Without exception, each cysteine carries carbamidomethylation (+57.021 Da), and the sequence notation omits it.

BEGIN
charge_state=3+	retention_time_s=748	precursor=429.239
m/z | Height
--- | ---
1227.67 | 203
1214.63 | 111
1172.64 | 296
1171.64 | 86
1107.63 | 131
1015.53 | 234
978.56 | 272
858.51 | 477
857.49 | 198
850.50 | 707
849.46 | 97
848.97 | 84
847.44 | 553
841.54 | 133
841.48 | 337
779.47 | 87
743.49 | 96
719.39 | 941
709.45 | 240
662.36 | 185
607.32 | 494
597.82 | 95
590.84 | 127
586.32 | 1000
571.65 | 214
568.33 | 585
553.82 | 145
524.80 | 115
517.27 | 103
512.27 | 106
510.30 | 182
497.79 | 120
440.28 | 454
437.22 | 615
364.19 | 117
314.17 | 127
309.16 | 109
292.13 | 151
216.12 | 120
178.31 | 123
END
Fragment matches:
y9++ 497.79
z4+ 440.28
z5+ 568.33
z8+ 850.50
z9+ 978.56
z10++ 553.82
b2+ 292.13
c2+ 309.16
c3+ 437.22
c5+ 662.36
c6+ 719.39
c7+ 847.44
c9+ 1015.53
c10+ 1171.64
c10++ 586.32
z10+H+ 1107.63
Candidate: YQQKPGQAPRL (confident, 99%)
Formula: C57H92N18O16
Bonds covered: 8 of 10
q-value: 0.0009
Precursor neutral mass: 1284.695 Da
Order not shown by the fragments: K4-P5, A8-P9

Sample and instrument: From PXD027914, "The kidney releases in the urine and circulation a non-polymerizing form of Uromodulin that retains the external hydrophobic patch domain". Sample source (organism): Homo sapiens. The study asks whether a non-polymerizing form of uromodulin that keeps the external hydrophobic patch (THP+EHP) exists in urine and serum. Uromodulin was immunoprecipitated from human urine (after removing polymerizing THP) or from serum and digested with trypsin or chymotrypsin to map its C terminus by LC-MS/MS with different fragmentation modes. Recorded for this sample: method: Orbitrap Fusion Lumos, chymotrypsin digest, EThcD. Peptides were produced with chymotrypsin as the protease. Fragmentation method: EThcD.